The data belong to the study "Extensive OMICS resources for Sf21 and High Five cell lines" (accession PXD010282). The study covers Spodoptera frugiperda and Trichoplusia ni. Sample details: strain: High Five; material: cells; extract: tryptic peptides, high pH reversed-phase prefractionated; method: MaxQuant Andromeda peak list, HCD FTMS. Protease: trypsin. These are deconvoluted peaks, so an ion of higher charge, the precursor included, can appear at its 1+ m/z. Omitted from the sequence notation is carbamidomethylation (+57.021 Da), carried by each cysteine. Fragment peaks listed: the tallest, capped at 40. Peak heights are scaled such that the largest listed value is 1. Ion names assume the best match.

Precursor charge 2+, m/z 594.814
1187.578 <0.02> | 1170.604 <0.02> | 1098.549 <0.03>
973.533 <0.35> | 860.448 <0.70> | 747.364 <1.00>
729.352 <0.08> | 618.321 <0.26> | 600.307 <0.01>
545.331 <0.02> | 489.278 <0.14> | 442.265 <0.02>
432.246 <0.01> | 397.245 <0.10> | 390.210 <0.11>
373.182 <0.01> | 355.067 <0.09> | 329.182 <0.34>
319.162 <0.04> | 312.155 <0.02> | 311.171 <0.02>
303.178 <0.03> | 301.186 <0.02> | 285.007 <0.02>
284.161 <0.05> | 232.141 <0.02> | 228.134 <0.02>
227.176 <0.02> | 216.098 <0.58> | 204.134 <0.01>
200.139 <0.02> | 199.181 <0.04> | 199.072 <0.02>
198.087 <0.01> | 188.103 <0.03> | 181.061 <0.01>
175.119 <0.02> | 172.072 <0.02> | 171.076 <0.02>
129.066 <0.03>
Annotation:
  129.066 internal AG
  175.119 y1+
  188.103 a2+
  198.087 b2-H2O+
  199.072 b2-NH3+
  199.181 internal LI-CO
  200.139 internal NL-CO
  216.098 b2+
  227.176 internal LI
  228.134 internal NL
  232.141 y2+
  301.186 a3+
  303.178 y3+
  311.171 b3-H2O+
  312.155 b3-NH3+
  329.182 b3+
  373.182 y4-NH3+
  390.210 y4+
  442.265 b4+
  489.278 y5+
  600.307 y6-H2O+
  618.321 y6+
  729.352 y7-H2O+
  747.364 y7+
  860.448 y8+
  973.533 y9+
Sequences that fit: {"TNLIEEVSAGR": "99%"}
Modified residues: none
Elemental formula: C49H85N15O19
Monoisotopic mass: 1187.6146 Da
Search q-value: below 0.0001
From protein: GPN-loop GTPase (LOC113495242, A0A7E5VMY0)
Residues: 310-320
Protein's organism: Trichoplusia ni
Order taken from the database: T1-N2